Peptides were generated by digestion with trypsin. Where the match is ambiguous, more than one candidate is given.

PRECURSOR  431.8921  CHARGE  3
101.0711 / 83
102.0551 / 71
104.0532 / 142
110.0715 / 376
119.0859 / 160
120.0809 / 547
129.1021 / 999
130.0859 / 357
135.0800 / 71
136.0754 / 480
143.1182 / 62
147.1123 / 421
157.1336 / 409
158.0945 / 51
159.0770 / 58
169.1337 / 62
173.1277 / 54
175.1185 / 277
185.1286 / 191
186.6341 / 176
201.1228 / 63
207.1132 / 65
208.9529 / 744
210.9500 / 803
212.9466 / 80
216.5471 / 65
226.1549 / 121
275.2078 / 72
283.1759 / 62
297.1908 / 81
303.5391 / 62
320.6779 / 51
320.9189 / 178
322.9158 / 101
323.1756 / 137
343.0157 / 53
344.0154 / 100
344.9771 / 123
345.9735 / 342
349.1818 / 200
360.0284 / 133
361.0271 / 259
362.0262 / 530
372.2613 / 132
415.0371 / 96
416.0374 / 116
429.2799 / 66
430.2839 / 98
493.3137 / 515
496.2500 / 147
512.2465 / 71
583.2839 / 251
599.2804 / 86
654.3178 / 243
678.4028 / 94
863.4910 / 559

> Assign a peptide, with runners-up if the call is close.
1. KPAPVM[Oxidation]ASFSSR - 95%

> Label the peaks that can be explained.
[(175.1185, "y1 +R"), (349.1818, "y3 +SS"), (496.2500, "y4 +F"), (583.2839, "y5 +S"), (654.3178, "y6 +A"), (226.1549, "b2 +KP"), (297.1908, "b3 +A"), (493.3137, "b5 +PV"), (320.6779, "b6++ +M[Oxidation]"), (158.0945, "y1-NH3"), (104.0532, "immonium M"), (120.0809, "immonium F")]